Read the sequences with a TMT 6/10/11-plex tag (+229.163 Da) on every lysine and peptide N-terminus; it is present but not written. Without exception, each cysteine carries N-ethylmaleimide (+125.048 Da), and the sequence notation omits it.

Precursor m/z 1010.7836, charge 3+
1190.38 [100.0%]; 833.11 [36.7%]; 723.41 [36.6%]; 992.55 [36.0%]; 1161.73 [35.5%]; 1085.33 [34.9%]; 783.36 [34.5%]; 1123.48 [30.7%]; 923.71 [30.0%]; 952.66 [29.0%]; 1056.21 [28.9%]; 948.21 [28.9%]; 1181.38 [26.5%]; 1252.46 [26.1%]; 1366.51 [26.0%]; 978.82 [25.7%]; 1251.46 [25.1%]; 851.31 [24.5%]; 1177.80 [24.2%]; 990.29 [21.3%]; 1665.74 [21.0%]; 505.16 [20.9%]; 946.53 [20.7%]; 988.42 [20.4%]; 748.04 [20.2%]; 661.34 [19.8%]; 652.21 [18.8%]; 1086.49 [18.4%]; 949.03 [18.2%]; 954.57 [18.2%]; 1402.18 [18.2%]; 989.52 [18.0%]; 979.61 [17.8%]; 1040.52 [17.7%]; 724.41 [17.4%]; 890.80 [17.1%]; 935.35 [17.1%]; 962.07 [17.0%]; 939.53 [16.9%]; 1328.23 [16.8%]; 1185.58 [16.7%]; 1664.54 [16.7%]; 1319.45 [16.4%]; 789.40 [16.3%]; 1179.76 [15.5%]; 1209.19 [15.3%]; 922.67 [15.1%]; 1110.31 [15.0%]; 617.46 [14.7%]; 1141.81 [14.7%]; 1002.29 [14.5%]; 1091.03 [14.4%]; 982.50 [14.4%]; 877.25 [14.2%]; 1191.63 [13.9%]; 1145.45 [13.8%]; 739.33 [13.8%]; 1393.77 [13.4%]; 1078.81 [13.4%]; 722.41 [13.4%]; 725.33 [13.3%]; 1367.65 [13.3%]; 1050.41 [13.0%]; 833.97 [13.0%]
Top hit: NADMSEDMQQDAVDCATQAM(ox)EK, probability 99%
Modifications: oxidation on M20
Molecular formula: C115[13C]8H198N30[15N]2O48S4
Intensity explained: 48%
Bonds covered: 13 of 21
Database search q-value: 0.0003
Protein match: Dynein light chain 2, cytoplasmic (Dynll2, Q9D0M5)
Protein positions: 10-31
Fragment ions:
ion	m/z
y2	505.16
y3	652.21
b4	661.34
y4	723.41
y4 isotope	724.41
b11^2 or b5	748.04
b12^2	783.36
b13^2	833.11
y5	851.31
b6	877.25
y13^2 or b14^2	890.80
y6-NH3	935.35
y6	952.66
y14^2	954.57
b7	992.55
b8	1123.48
y17^2	1141.81
b18-H2O^2	1145.45
y18^2	1185.58
b19^2	1190.38
y8 or b9	1251.46
b21^2	1328.23
y9	1366.51
y9 isotope	1367.65
b13	1664.54
b13 isotope	1665.74

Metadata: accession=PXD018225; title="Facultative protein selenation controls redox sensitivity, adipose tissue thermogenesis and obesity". The specimen is from Mus musculus. Proteolysis: trypsin. The mass spectrometer used was LTQ Orbitrap Velos, with CID as the fragmentation method. The fragment scans are low resolution (about ±0.5 m/z).